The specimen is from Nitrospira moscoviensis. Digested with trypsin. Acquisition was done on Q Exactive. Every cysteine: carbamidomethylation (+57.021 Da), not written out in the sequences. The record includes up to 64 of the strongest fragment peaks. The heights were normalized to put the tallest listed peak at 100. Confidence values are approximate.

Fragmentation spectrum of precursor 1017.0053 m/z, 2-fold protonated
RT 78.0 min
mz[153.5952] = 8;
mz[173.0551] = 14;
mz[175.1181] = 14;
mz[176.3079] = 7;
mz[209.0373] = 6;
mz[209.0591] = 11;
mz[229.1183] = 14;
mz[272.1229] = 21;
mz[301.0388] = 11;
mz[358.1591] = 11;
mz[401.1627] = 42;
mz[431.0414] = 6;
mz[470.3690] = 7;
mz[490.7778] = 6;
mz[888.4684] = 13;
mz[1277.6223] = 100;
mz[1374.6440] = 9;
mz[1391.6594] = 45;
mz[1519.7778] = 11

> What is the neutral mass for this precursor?
2031.996 Da. Working: subtract the proton mass 1.00728 from the m/z, then multiply by 2.

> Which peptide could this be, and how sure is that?
[Carbamyl]-EVELKNPYENMGAQLVR 0.90

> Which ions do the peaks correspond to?
mz,ion
1277.6223,y11
1391.6594,y12
401.1627,b3
272.1229,b2
175.1181,y1
173.0551,b1
229.1183,int(VE)
888.4684,y8
1374.6440,y12-NH3

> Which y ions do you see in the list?
y1, y8, y11 and y12.

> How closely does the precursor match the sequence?
The calculated m/z is 1017.0097, so the error is -4.3 ppm.